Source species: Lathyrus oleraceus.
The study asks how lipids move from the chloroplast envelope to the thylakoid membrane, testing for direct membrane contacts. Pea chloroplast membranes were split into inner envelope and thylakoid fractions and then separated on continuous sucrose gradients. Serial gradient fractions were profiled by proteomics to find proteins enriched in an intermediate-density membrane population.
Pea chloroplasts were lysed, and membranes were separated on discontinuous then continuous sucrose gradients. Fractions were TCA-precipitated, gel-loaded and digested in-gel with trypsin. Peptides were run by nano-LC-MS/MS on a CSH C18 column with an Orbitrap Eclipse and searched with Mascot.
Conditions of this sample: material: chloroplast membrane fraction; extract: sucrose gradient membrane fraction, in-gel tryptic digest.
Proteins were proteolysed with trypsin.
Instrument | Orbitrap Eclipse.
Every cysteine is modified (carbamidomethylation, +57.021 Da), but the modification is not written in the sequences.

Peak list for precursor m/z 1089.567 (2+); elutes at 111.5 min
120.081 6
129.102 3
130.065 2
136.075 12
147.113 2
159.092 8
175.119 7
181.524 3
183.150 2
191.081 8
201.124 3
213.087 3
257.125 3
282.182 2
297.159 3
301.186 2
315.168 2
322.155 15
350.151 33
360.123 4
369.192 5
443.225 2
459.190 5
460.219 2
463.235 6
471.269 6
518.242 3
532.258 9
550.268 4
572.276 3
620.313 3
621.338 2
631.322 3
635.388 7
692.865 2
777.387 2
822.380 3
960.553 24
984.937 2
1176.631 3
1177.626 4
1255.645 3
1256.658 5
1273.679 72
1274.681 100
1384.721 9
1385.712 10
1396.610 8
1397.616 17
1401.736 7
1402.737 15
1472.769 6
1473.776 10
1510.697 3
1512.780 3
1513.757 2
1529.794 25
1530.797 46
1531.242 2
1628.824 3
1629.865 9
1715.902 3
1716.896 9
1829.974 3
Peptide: YWLSVGAQPSEPVESLLFR - 99%
Elemental formula: C102H152N24O29
Calculated mass: 2177.1157 Da
Matched intensity: 74%
Bonds covered: 11 of 18
Organism: Pisum sativum
Precursor neutral mass: 2177.119 Da
Assignments: 120.08 (imm. F), 136.08 (imm. Y), 159.09 (imm. W), 175.12 (y1), 201.12 (internal LS), 257.13 (internal GAQ), 297.16 (internal AQP), 315.17 (internal SVGA), 322.16 (a2), 350.15 (b2), 463.24 (b3), 532.26 (b4-H2O), 550.27 (b4), 631.32 (b5-H2O), 635.39 (y5), 692.87 (y12-NH3(2+)), 777.39 (b7), 960.55 (y8), 1176.63 (y10), 1177.63 (y10 iso1), 1256.66 (y11-NH3), 1273.68 (y11), 1274.68 (y11 iso1), 1384.72 (y12-NH3), 1401.74 (y12), 1472.77 (y13), 1473.78 (y13 iso1), 1512.78 (y14-NH3), 1529.79 (y14), 1530.80 (y14 iso1), 1715.90 (y16)